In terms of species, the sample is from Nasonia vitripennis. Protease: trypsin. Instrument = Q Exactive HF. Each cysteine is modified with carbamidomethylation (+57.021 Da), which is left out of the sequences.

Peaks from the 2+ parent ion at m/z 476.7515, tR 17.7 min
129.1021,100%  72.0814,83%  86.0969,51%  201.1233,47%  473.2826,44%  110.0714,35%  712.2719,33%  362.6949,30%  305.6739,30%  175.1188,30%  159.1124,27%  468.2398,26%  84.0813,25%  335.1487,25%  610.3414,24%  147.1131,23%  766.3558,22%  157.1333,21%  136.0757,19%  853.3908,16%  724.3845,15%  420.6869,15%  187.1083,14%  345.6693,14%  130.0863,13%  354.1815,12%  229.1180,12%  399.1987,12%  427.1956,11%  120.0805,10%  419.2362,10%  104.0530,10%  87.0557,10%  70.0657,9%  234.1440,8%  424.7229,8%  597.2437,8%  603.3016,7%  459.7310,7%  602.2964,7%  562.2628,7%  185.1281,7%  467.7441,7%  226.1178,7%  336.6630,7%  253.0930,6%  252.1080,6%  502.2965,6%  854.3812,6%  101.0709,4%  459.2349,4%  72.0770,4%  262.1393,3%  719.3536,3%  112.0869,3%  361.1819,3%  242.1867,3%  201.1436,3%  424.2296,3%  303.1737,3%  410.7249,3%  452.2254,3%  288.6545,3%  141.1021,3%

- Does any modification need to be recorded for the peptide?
  Negative.

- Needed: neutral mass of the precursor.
  The neutral mass is 951.488 Da, from (m/z − 1.00728) × 2.

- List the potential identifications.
  1. DLNHGLQR, probability 99%

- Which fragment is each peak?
  86.10 is imm L/I; 87.06 is imm N; 101.07 is imm Q; 110.07 is imm H; 112.09 is imm R-NH3; 175.12 is y(1); 201.12 is a(2); 229.12 is b(2); 303.17 is y(2); 305.67 is y(5)++; 354.18 is y(6)-NH3++; 362.69 is y(6)++; 410.72 is y(7)-NH3++; 419.24 is y(7)++; 467.74 is parent-H2O++; 468.24 is parent-NH3++; 473.28 is y(4); 610.34 is y(5); 724.38 is y(6)

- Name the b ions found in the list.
  b2.

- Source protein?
  Microtubule-actin cross-linking factor 1 (A0A7M7Q4I4), residues 5590 to 5597.

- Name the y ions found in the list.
  y1, y2, y4, y5, y6 and y7.

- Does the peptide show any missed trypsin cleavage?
  No missed sites.